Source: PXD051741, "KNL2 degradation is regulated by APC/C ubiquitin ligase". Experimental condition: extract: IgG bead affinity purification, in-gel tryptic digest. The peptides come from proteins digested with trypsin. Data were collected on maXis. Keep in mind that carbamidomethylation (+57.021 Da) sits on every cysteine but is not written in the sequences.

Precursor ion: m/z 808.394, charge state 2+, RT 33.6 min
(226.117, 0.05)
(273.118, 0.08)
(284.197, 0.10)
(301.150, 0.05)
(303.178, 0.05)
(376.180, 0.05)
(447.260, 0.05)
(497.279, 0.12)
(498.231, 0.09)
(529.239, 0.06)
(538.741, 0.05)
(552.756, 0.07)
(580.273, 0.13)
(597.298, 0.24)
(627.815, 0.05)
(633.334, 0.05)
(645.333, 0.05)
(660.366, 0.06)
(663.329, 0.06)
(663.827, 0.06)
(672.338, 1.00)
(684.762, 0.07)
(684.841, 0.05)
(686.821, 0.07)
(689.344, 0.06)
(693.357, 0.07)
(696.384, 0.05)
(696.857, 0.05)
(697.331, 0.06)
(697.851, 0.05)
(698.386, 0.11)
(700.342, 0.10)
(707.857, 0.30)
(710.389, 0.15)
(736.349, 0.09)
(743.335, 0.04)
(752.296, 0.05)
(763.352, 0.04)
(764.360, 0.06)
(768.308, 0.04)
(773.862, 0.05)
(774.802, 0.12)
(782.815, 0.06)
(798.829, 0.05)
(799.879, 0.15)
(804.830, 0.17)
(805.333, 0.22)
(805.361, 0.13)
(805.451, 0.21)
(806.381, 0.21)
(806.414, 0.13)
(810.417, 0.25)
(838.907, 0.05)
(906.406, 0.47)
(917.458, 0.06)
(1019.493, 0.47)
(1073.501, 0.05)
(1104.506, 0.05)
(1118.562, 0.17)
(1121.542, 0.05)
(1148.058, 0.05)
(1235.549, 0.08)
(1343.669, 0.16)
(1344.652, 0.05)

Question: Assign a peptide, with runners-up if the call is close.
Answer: SNAPQVLTCNDLQR (firm, 99%)

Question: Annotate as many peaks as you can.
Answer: [(303.178, "y2 +QR"), (645.333, "y5 +NDL"), (805.361, "y6 +C"), (906.406, "y7 +T"), (1019.493, "y8 +L"), (1118.562, "y9 +V"), (1343.669, "y11 +PQ"), (672.338, "y11(2+)"), (707.857, "y12(2+) +A"), (273.118, "b3 +SNA"), (498.231, "b5 +PQ"), (597.298, "b6 +V"), (710.389, "b7 +L"), (663.329, "y11-H2O(2+)"), (663.827, "y11-NH3(2+)"), (580.273, "b6-NH3"), (693.357, "b7-NH3"), (799.879, "precursor-NH3(2+)"), (226.117, "int. PQ")]

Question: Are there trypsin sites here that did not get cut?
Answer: Zero missed sites.

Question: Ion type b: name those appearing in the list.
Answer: b3, b5, b6 and b7.

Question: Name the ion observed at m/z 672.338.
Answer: The ion y11(2+) accounts for m/z 672.338: the last 11 residues (PQVLTCNDLQR), charge 2+.